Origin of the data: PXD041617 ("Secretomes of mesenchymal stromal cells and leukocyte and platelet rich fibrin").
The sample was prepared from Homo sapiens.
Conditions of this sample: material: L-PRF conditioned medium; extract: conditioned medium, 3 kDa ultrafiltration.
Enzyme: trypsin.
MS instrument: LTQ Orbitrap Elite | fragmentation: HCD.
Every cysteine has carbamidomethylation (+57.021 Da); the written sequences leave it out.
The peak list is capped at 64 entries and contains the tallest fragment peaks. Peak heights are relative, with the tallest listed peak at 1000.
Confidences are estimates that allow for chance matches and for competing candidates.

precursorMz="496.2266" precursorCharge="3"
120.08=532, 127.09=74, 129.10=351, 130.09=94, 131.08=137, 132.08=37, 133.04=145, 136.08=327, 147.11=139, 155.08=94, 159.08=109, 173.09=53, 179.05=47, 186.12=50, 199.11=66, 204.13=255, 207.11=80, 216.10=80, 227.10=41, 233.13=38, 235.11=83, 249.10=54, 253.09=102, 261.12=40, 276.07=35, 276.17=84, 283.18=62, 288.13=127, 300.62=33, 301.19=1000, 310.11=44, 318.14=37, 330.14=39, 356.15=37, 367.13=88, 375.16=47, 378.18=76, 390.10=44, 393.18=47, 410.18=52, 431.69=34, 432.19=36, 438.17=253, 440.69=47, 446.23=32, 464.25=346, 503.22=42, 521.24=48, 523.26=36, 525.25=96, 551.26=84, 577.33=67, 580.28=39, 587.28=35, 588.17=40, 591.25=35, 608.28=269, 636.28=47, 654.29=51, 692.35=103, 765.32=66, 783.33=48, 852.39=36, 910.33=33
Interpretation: ASFSQNCDIYPGK
Chance of being right: 99%
PTMs: only the fixed ones; Intensity explained: 69%; Cleavages seen: 10 of 12; Species: Homo sapiens; Precursor neutral mass: 1485.658 Da; Specificity: one end was not made by the enzyme; Order not shown by the fragments: A1-S2, F3-S4
Peak identities: 120.08 is imm(F) | 127.09 is int(PG-CO) | 129.10 is y1-H2O+ | 130.09 is y1-NH3+ | 131.08 is a2+ | 133.04 is imm(C(cam)) | 136.08 is imm(Y) | 147.11 is y1+ | 155.08 is int(PG) | 159.08 is b2+ | 186.12 is y2-H2O+ | 204.13 is y2+ | 207.11 is int(SF-CO) | 216.10 is int(SQ) | 233.13 is int(YP-CO) | 235.11 is int(SF) | 261.12 is int(YP) | 276.07 is int(CD) | 283.18 is y3-H2O+ | 288.13 is b3-H2O+ | 301.19 is y3+ | 330.14 is int(SQN) | 375.16 is b4-H2O+ | 390.10 is int(NCD) | 393.18 is b4+ | 464.25 is y4+ | 503.22 is b5-H2O+ | 521.24 is b5+ | 577.33 is y5+ | 692.35 is y6+ | 852.39 is y7+ | 910.33 is b8+